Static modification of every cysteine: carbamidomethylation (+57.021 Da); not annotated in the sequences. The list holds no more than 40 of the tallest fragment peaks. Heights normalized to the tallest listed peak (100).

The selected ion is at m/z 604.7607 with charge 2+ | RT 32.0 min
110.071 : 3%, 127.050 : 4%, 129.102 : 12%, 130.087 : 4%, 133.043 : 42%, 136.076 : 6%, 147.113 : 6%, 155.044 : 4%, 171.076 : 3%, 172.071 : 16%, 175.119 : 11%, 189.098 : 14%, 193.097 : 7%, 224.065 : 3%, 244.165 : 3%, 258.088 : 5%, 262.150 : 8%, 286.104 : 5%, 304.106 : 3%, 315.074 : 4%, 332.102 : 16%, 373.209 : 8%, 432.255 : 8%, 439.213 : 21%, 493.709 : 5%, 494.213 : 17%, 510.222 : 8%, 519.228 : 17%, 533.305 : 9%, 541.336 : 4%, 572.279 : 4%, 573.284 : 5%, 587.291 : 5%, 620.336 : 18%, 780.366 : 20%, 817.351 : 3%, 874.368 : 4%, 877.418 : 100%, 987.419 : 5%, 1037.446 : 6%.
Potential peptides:
#1 GNCPCSTGISR | near certain, 99%
Mods: only the fixed ones
Intensity explained: 71%
Bond coverage: 8 of 10
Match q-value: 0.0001
Protein match: Collagen alpha-4(VI) chain (Col6a4, A2AX52)
Residues: 1759-1769
Protein's organism: Mus musculus
Precursor neutral mass: 1207.507 Da
Labelled peaks:
133.043	immonium C(cam)
155.044	b2-NH3
172.071	b2
175.119	y1
258.088	internal-CP
262.150	y2
304.106	a3
315.074	b3-NH3
332.102	b3
432.255	y4
439.213	y8++
510.222	y9-H2O++
519.228	y9++
533.305	y5
620.336	y6
780.366	y7
877.418	y8
1037.446	y9

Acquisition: The specimen is from Mus musculus. Sample conditions: genotype: wild type; material: intestine; extract: integral membrane fraction (carbonate-extracted); time: adult. Peptides were produced with trypsin as the protease.